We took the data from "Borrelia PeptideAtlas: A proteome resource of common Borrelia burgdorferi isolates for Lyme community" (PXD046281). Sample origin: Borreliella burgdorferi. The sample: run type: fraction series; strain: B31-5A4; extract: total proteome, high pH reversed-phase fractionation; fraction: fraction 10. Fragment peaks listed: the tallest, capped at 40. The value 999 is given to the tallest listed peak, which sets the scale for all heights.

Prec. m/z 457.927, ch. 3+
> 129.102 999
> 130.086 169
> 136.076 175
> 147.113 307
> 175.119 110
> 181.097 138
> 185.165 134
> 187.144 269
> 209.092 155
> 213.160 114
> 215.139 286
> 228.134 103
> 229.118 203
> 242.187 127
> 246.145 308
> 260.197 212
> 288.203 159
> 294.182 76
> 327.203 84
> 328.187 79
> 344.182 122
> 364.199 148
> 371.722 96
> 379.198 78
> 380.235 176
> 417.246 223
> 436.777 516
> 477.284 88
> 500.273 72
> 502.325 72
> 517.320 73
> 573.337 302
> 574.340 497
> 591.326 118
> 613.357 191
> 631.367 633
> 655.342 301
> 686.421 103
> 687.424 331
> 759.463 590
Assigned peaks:
mz,ion
129.102,y1-H2O
130.086,y1-NH3
147.113,y1
187.144,y3^2+
242.187,y2-H2O
260.197,y2
371.722,y6-NH3^2+
380.235,y6^2+
436.777,y7^2+
500.273,internal LKEE
502.325,y4
631.367,y5
759.463,y6
Possible sequences:
1. (+42.01)-ETNILKEELIK	90%
Modifications: acetylation on the N-terminus; Theoretical neutral mass: 1370.7657 Da; Explained intensity: 47%; Bonds covered: 7 of 10; Order not fixed by the main ion series: E1-I4